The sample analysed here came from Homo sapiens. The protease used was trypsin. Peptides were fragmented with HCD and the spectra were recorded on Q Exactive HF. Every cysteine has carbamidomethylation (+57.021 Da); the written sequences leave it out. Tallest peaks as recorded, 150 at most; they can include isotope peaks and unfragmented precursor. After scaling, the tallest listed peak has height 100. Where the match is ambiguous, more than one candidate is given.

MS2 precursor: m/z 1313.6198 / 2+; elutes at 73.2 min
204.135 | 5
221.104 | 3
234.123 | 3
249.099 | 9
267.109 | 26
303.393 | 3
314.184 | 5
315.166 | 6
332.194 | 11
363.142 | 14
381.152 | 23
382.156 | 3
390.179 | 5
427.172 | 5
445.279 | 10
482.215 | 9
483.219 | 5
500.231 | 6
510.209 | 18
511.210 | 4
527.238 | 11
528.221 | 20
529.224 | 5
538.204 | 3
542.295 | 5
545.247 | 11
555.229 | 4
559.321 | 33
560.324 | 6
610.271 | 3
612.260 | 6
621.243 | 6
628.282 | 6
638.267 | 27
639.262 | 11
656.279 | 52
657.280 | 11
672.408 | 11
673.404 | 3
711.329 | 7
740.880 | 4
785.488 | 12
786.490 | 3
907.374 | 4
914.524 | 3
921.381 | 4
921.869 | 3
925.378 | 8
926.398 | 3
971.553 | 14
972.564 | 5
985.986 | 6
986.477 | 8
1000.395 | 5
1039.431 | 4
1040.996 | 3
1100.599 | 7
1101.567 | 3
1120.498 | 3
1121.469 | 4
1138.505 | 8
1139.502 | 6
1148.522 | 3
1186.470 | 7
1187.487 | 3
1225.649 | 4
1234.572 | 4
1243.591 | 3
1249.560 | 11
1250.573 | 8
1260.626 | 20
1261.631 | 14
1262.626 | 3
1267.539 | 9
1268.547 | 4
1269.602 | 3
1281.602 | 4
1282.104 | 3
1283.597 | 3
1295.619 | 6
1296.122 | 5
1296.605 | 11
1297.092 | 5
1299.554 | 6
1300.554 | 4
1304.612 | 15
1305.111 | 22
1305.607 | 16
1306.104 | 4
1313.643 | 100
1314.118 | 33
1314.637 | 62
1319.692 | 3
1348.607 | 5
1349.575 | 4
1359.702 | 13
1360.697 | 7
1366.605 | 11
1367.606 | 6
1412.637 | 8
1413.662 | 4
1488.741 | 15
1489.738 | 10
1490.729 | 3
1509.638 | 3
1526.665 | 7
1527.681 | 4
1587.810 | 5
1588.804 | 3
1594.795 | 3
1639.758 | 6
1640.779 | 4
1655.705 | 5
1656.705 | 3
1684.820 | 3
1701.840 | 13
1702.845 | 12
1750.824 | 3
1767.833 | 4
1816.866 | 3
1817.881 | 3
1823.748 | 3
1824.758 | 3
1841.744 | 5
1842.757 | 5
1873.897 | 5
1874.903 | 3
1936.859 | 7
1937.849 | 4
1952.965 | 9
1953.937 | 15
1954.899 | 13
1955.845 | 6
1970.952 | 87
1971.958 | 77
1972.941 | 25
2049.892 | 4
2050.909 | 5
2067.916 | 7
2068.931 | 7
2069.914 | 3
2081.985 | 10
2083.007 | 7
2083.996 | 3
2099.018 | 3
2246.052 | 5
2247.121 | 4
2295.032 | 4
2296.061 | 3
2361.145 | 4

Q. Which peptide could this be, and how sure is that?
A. EHNFQPGDNVEVCEGELINLQGK
Conf.: very high

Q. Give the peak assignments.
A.
- 204.135: y2
- 249.099: b2-H2O
- 267.109: b2
- 314.184: y3-H2O
- 315.166: y3-NH3
- 332.194: y3
- 363.142: b3-H2O
- 381.152: b3
- 382.156: b3 isotope
- 390.179: int. NFQ
- 445.279: y4
- 483.219: int. PGDNV
- 510.209: b4-H2O
- 511.210: b4-H2O isotope
- 527.238: int. HNFQ
- 528.221: b4
- 529.224: b4 isotope
- 542.295: y5-NH3
- 559.321: y5
- 560.324: y5 isotope
- 612.260: int. PGDNVE
- 628.282: a5
- 638.267: b5-H2O
- 656.279: b5
- 657.280: b5 isotope
- 672.408: y6
- 785.488: y7
- 786.490: y7 isotope
- 907.374: b8-H2O
- 914.524: y8
- 921.381: b16++
- 925.378: b8
- 971.553: y9
- 972.564: y9 isotope
- 985.986: y18++
- 1039.431: b9
- 1040.996: y19-H2O++
- 1100.599: y10
- 1121.469: b10-NH3
- 1138.505: b10
- 1139.502: b10 isotope
- 1243.591: y11-NH3
- 1260.626: y11
- 1261.631: y11 isotope
- 1262.626: y11 2nd isotope
- 1267.539: b11
- 1268.547: b11 isotope
- 1304.612: prec-H2O++
- 1305.111: prec-H2O++ isotope
- 1305.607: prec-H2O++ 2nd isotope
- 1306.104: prec-H2O++ 3rd isotope
- 1348.607: b12-H2O
- 1349.575: b12-NH3
- 1359.702: y12
- 1360.697: y12 isotope
- 1366.605: b12
- 1367.606: b12 isotope
- 1488.741: y13
- 1489.738: y13 isotope
- 1490.729: y13 2nd isotope
- 1587.810: y14
- 1588.804: y14 isotope
- 1684.820: y15-NH3
- 1701.840: y15
- 1702.845: y15 isotope
- 1816.866: y16
- 1817.881: y16 isotope
- 1823.748: b16-H2O
- 1824.758: b16-H2O isotope
- 1841.744: b16
- 1842.757: b16 isotope
- 1873.897: y17
- 1874.903: y17 isotope
- 1953.937: y18-NH3
- 1970.952: y18
- 1971.958: y18 isotope
- 2049.892: b18-H2O
- 2050.909: b18-NH3
- 2067.916: b18
- 2068.931: b18 isotope
- 2081.985: y19-NH3
- 2099.018: y19
- 2295.032: b20